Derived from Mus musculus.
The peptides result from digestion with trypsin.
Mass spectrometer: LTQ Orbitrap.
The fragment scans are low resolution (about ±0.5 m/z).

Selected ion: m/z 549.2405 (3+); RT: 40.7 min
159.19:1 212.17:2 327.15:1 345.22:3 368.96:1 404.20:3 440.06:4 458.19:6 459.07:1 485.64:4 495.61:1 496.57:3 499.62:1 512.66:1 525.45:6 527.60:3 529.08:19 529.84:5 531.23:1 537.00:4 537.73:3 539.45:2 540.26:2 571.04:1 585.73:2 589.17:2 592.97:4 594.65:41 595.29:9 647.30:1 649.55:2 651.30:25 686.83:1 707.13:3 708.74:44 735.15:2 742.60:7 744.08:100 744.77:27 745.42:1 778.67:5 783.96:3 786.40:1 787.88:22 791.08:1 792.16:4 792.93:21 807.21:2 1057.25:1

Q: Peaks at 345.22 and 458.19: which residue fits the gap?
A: gap=112.97; residue=leucine or isoleucine (L/I); residue mass=113.08

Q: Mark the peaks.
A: y6++ at 404.20; y7++ +Y at 485.64; y8++ +S at 529.08; y9++ +M at 594.65; y10++ +L at 651.30; y11++ +D at 708.74; y12++ +A at 744.08; y12+++ at 496.57; y13++ +S at 787.88; b4 at 345.22; b5 +L at 458.19; b6 +M at 589.17; b5 iso1 at 459.07

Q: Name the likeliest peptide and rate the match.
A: {"ASADLMSYC[+57.0215]EEHAR[+6.0201]": "confident, 99%"}

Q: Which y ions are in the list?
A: y6, y7, y8, y9, y10, y11, y12 and y13.